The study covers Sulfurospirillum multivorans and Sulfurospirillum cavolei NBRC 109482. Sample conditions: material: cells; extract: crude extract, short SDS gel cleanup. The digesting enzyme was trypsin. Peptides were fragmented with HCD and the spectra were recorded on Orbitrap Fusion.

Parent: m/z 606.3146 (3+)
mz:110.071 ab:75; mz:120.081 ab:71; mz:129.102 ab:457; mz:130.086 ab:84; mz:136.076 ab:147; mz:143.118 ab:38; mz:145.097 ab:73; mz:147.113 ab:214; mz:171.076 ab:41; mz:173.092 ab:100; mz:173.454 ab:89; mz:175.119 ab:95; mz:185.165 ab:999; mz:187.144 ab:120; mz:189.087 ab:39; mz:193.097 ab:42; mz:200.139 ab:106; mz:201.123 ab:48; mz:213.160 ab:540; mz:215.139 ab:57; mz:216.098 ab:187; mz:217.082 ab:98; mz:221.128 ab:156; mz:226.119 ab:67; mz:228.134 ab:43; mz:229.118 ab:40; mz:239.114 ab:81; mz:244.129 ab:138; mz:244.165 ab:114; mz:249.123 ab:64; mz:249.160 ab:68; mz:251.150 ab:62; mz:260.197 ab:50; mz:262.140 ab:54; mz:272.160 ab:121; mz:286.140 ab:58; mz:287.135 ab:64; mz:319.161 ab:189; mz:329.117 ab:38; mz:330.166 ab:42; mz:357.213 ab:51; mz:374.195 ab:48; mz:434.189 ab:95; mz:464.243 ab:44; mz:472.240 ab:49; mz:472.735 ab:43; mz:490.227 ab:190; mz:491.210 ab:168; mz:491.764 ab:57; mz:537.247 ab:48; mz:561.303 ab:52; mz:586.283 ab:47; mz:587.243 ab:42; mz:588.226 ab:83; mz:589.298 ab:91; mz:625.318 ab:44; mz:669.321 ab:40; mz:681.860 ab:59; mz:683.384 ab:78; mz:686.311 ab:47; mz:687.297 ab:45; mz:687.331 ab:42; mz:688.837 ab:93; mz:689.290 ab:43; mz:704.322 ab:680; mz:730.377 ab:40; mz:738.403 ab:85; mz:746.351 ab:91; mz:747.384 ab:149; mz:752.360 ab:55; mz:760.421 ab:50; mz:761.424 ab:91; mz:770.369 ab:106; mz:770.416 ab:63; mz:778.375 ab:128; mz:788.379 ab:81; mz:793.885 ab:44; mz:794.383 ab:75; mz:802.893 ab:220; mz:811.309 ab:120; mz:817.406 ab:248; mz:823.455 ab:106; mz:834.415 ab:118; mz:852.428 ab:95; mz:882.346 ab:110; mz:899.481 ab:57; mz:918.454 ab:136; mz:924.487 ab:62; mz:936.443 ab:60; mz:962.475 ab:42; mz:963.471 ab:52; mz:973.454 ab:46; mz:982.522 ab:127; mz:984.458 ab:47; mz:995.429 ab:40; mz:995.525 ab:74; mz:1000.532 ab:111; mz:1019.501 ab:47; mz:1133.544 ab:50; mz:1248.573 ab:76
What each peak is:
- 129.102: y1-H2O+
- 130.086: y1-NH3+
- 147.113: y1+
- 185.165: a2+
- 187.144: internal TI-CO
- 201.123: internal ID-CO
- 213.160: b2+
- 215.139: internal TI
- 216.098: internal NT
- 229.118: internal ID
- 244.129: y2-H2O+
- 262.140: y2+
- 319.161: y3+
- 357.213: internal IDK
- 434.189: y4+
- 472.240: internal IDKD
- 491.210: y5+
- 491.764: b9-H2O++
- 587.243: y6-H2O+
- 588.226: y6-NH3+
- 686.311: y7-H2O+
- 687.297: y7-NH3+
- 688.837: y13++
- 704.322: y7+
- 746.351: y14++
- 793.885: y15-H2O++
- 794.383: y15-NH3++
- 802.893: y15++
- 817.406: y8+
- 852.428: y16++
- 899.481: b8+
- 918.454: y9+
- 982.522: b9-H2O+
- 1000.532: b9+
- 1019.501: y10+
- 1133.544: y11+
- 1248.573: y12+
Best match: IVIDKDNTTIVNGN(+0.98)GDK
Certainty: 0.95
Other candidates: -
Intensity explained: 56% | Bond coverage: 15 of 16 | Organism: Sulfurospirillum multivorans | Neutral mass: 1815.922 Da